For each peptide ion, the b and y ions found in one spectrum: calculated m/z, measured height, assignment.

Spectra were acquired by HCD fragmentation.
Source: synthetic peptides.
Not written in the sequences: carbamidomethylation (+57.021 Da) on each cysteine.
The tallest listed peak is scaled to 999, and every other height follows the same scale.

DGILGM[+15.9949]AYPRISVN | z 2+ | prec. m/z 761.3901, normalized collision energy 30
133.061  214 <y1>
173.056  36 <b2>
232.129  83 <y2>
286.140  999 <b3>
399.224  95 <b4>
456.245  131 <b5>
603.281  59 <b6>
618.824  83 <y11²⁺>
674.318  119 <b7>
685.399  963 <y6>
848.462  369 <y7>
919.500  440 <y8>
1066.535  166 <y9>
1123.556  773 <y10>
1236.641  214 <y11>

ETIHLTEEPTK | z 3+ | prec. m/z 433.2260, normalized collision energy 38
147.113  500 <y1>
173.110  151 <y3²⁺>
231.098  81 <b2>
248.160  674 <y2>
344.182  23 <b3>
345.213  999 <y3>
474.256  70 <y4>
477.748  70 <y8²⁺>
481.241  93 <b4>
594.325  23 <b5>
603.298  70 <y5>
704.346  93 <y6>
817.430  70 <y7>

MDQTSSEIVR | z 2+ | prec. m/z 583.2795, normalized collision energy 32
175.119  220 <y1>
247.075  330 <b2>
274.187  160 <y2>
345.693  20 <y6²⁺>
375.133  230 <b3>
387.271  170 <y3>
460.246  30 <y8²⁺>
476.181  60 <b4>
516.314  150 <y4>
603.346  390 <y5>
690.378  899 <y6>
791.426  999 <y7>
919.484  360 <y8>
1034.511  360 <y9>

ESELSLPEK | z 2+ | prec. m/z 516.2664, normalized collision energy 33
147.113  170 <y1>
217.082  70 <b2>
276.155  70 <y2>
346.124  30 <b3>
373.208  999 <y3>
486.292  170 <y4>
573.324  420 <y5>
686.408  210 <y6>
815.451  80 <y7>
902.483  50 <y8>

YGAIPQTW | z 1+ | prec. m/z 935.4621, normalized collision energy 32
205.097  80 <y1>
221.092  230 <b2>
292.129  500 <b3>
306.145  340 <y2>
434.203  130 <y3>
531.256  999 <y4>